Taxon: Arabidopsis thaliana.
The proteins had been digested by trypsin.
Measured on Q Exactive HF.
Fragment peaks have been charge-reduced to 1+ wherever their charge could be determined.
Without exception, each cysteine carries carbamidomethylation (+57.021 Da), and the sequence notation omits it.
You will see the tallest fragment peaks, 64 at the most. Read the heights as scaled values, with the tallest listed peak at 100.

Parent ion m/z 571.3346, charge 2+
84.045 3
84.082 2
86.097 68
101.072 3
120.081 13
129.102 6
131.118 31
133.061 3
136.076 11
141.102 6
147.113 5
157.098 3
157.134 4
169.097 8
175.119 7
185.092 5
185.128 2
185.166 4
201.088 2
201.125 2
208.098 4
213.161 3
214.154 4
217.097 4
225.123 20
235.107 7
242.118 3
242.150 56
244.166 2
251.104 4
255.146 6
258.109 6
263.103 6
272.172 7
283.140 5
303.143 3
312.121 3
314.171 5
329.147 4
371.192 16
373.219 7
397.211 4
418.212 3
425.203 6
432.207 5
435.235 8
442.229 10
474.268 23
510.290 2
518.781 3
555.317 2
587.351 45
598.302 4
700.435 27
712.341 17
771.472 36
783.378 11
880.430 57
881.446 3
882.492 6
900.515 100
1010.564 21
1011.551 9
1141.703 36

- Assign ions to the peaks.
  84.045 = imm. E-H2O, 86.097 = imm. L/I, 101.072 = imm. Q, 157.134 = internal AI-CO, 175.119 = y_1, 185.128 = internal AI, 201.088 = internal EA, 214.154 = a_2, 225.123 = b_2-NH3, 242.150 = b_2, 255.146 = y_2-NH3, 258.109 = internal QE, 272.172 = y_2, 314.171 = internal EAI, 329.147 = internal QEA, 371.192 = b_3, 373.219 = y_3, 425.203 = b_4-NH3, 442.229 = b_4, 474.268 = y_4, 555.317 = b_5, 587.351 = y_5, 700.435 = y_6, 771.472 = y_7, 900.515 = y_8, 1010.564 = y_9-H2O, 1011.551 = y_9-NH3

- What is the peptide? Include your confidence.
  {"LQEAILTTPR": "99%"}

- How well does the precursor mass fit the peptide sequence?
  The theoretical value, m/z 571.3324, yields a relative error of +3.8 ppm.

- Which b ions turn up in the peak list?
  b2, b3, b4 and b5.